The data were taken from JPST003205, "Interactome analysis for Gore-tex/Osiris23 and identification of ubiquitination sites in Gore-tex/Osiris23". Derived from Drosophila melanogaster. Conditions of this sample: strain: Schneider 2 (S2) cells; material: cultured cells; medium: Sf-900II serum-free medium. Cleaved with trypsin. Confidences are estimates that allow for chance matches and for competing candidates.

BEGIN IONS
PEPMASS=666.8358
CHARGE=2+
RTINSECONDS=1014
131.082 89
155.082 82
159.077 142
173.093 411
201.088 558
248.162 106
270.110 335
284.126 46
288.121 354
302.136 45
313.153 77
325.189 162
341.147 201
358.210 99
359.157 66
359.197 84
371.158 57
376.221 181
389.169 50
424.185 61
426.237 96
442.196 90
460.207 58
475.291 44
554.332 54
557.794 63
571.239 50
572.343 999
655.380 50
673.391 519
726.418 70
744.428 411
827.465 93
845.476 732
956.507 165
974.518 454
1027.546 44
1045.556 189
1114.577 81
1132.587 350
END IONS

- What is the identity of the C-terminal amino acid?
  The residue is lysine (K).

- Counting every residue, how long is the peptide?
  Residue count: 13.

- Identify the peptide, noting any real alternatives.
  AESAETATPVQTK, high

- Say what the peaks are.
  572.343 [y5]; 845.476 [y8]; 201.088 [b2]; 673.391 [y6]; 974.518 [y9]; 173.093 [a2]; 744.428 [y7]; 288.121 [b3]; 1132.587 [y11]; 270.110 [b3-H2O]; 341.147 [b4-H2O]; 1045.556 [y10]; 376.221 [y3]; 956.507 [y9-H2O]; 325.189 [internal PVQ]; 159.077 [internal SA]; 248.162 [y2]; 358.210 [y3-H2O]; 426.237 [internal TPVQ]; 827.465 [y8-H2O]; 131.082 [internal SA-CO]; 359.197 [y3-NH3]; 1114.577 [y11-H2O]; 726.418 [y7-H2O]; 359.157 [b4]; 557.794 [y11-H2O²⁺]; 554.332 [y5-H2O]; 571.239 [b6-H2O]; 389.169 [internal SAET]; 655.380 [y6-H2O]; 284.126 [internal AET-H2O]; 302.136 [internal AET]; 1027.546 [y10-H2O]; 475.291 [y4]

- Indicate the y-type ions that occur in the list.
  y2, y3, y4, y5, y6, y7, y8, y9, y10 and y11.

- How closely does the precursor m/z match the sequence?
  The m/z should be 666.8357 in theory, so the error is +0.1 ppm.